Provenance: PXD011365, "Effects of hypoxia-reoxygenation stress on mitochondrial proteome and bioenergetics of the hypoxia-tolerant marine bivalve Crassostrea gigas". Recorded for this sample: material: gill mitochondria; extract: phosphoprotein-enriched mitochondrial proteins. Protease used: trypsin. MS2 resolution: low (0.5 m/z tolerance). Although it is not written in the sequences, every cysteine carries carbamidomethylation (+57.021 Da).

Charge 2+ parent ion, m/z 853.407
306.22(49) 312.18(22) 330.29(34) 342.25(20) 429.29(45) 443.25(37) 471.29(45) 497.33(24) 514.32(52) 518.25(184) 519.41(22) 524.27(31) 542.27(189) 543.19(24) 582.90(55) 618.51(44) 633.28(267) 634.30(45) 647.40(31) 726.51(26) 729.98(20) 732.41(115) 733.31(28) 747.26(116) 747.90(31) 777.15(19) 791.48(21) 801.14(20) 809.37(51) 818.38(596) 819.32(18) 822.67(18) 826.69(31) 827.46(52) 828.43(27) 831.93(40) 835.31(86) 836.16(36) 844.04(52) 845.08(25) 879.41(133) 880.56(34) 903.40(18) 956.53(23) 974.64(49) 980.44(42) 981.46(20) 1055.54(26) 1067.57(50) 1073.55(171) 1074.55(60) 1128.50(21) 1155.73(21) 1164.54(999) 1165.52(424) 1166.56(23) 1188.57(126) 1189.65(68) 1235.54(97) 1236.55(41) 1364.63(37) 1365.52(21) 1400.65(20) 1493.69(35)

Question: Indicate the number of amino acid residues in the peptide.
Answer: 15 residues.

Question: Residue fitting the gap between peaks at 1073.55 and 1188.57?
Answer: Observed 115.02, residue mass 115.03, matched to aspartate (D).

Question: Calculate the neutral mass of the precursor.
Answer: It is 1704.799 Da, since (m/z − 1.00728) × 2 gives that value.

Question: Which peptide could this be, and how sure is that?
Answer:
1. VIEEAPSTFVDPDMR (confidence 0.99)

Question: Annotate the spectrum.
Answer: y2 (306.22), b3 (342.25), a4 (443.25), b4 (471.29), a5 (514.32), y4 (518.25), y4 isotope (519.41), b5-H2O (524.27), b5 (542.27), b5 isotope (543.19), y10++ (582.90), y5 (633.28), y5 isotope (634.30), b7 (726.51), y6 (732.41), y6 isotope (733.31), y13++ (747.26), b8-H2O (809.37), b8 (827.46), b8 isotope (828.43), y7 (879.41), y7 isotope (880.56), b9-H2O (956.53), b9 (974.64), y8 (980.44), y8 isotope (981.46), b10-H2O (1055.54), y9 (1067.57), b10 (1073.55), b10 isotope (1074.55), y10 (1164.54), y10 isotope (1165.52), b11 (1188.57), b11 isotope (1189.65), y11 (1235.54), y11 isotope (1236.55), y12 (1364.63), y12 isotope (1365.52), b13 (1400.65), y13 (1493.69)

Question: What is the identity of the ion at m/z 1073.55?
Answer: m/z 1073.55 is due to b10, that is, the first 10 residues (VIEEAPSTFV), charge 1+.

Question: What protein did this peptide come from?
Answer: Propionyl-CoA carboxylase alpha chain, mitochondrial (A0A8W8IXM5), residues 292 to 306; it is shared, with other genes numbering 2.